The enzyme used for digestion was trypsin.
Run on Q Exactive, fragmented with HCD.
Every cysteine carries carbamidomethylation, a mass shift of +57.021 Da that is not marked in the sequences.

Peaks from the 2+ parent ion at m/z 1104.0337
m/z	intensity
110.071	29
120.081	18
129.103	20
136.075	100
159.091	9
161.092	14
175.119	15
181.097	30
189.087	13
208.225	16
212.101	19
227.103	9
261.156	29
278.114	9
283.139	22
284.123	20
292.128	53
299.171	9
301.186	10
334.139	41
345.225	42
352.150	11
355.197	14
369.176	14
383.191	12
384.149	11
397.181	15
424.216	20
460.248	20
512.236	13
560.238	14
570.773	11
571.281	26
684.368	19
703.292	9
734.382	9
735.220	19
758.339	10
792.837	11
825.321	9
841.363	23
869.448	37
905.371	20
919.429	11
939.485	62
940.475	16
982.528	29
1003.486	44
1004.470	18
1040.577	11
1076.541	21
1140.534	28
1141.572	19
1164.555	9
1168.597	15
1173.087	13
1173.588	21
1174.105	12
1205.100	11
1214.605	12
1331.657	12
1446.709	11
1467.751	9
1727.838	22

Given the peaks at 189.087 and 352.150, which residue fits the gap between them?
Spacing 163.063 -> tyrosine (Y), residue mass 163.063.

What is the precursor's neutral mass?
Using (m/z − 1.00728) × 2, the mass is 2206.053 Da.

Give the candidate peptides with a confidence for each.
STYQPNANYWLGQLFYNK, confident

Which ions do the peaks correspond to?
m/z 120.081: imm F
m/z 129.103: y1-H2O
m/z 136.075: imm Y
m/z 159.091: imm W
m/z 161.092: a2
m/z 189.087: b2
m/z 261.156: y2
m/z 283.139: int PNA
m/z 299.171: int LGQ
m/z 334.139: b3-H2O
m/z 352.150: b3
m/z 397.181: int PNAN
m/z 424.216: y3
m/z 560.238: b5-NH3
m/z 571.281: y4
m/z 684.368: y5
m/z 869.448: y7
m/z 982.528: y8
m/z 1168.597: y9
m/z 1331.657: y10
m/z 1727.838: y14